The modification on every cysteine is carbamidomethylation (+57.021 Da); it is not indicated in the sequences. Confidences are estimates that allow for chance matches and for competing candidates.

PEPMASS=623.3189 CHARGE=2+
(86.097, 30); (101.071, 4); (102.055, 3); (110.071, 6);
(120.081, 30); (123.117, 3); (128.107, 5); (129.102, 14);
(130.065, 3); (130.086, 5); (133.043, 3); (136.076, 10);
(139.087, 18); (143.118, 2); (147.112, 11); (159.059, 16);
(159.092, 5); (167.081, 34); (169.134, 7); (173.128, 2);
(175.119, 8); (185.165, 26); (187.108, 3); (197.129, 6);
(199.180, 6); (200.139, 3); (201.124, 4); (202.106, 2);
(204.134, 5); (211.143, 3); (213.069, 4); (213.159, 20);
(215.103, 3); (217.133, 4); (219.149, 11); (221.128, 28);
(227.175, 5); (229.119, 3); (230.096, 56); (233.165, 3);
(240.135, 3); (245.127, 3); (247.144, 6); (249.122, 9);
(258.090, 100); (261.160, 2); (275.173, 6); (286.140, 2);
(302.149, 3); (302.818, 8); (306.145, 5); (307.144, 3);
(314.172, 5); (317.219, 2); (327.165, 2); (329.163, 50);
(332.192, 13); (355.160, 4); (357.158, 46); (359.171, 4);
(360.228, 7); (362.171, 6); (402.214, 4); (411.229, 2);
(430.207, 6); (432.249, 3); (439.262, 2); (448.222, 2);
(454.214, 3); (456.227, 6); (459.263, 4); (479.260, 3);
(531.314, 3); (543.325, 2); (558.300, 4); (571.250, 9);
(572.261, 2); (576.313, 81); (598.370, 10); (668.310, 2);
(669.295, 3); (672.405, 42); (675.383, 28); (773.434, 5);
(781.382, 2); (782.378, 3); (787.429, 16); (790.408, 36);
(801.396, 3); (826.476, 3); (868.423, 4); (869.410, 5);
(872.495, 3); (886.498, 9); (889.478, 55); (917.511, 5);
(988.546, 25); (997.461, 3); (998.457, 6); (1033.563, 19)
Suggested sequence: [Delta:H(2)C(2)]-CAVVDVPFGGAK [high, 90%]
Modifications: an acetaldehyde adduct on the N-terminus
Precursor error: +0.7 ppm
Explained intensity: 57%
Backbone bonds with an ion: 9 of 11
Observed mass: 1244.623 Da
Order taken from the database: C1-A2, G10-A11
Matched peaks: {"147.112": "y1", "275.173": "y3", "332.192": "y4", "479.260": "y5", "576.313": "y6", "675.383": "y7", "790.408": "y8", "889.478": "y9", "988.546": "y10", "258.090": "b2", "357.158": "b3", "456.227": "b4", "571.250": "b5", "129.102": "y1-H2O", "130.086": "y1-NH3", "200.139": "y2-H2O", "201.124": "y2-NH3", "159.059": "a1", "230.096": "a2", "329.163": "a3", "169.134": "internal-VP-CO", "187.108": "internal-VD-CO", "197.129": "internal-VP", "215.103": "internal-VD", "217.133": "internal-PF-CO", "245.127": "internal-PF", "302.149": "internal-PFG", "314.172": "internal-VVD", "359.171": "internal-PFGG", "430.207": "internal-PFGGA", "120.081": "immonium F", "133.043": "immonium C(cam)"}

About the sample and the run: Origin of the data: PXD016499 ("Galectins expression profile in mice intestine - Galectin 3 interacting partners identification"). Source species: Mus musculus. Conditions of this sample: strain: C57BL/6; material: jejunum enterocytes. Peptides were produced with trypsin as the protease. Fragmentation used: HCD.